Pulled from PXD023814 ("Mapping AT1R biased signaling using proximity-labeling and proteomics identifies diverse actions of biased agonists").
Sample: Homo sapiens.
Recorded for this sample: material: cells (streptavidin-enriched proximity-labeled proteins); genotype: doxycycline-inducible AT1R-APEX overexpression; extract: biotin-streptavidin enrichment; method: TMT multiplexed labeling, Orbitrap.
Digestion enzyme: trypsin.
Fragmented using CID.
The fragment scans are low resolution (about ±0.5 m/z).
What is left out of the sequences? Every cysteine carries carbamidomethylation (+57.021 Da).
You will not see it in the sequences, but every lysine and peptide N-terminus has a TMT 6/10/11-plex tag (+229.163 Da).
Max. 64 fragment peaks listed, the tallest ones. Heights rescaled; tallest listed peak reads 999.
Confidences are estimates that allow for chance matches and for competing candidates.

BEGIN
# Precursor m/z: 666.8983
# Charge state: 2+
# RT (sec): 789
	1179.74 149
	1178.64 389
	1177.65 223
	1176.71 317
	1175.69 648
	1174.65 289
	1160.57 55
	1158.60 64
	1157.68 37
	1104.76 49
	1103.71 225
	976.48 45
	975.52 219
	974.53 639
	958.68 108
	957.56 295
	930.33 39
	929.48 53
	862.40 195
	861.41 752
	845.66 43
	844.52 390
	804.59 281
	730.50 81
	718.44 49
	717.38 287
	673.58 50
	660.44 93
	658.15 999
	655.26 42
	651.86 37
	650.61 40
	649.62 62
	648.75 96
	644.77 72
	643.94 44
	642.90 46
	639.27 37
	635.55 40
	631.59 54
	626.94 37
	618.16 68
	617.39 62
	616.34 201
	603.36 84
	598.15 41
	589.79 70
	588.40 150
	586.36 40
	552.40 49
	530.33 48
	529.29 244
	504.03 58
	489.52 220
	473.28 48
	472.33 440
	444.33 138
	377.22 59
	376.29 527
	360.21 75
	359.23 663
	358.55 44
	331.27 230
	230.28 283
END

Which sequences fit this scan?
ELGSGGNIK [99%]

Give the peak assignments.
mz,ion
376.29,y1
489.52,y2
603.36,y3
660.44,y4
717.38,y5
804.59,y6
861.41,y7
974.53,y8
359.23,b1
472.33,b2
529.29,b3
616.34,b4
673.58,b5
730.50,b6
844.52,b7
957.56,b8
586.36,y3-NH3
655.26,b5-H2O
331.27,a1
444.33,a2
588.40,a4
929.48,a8
658.15,precursor-H2O(2+)
360.21,b1 13C
377.22,y1 13C
473.28,b2 13C
530.33,b3 13C
617.39,b4 13C
718.44,y5 13C
845.66,b7 13C
862.40,y7 13C
958.68,b8 13C
975.52,y8 13C

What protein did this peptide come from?
Protein TANC2 (TANC2, Q9HCD6), residues 204 to 212.

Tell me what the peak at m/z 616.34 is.
m/z 616.34: b4, the first 4 residues (ELGS), charge 1+.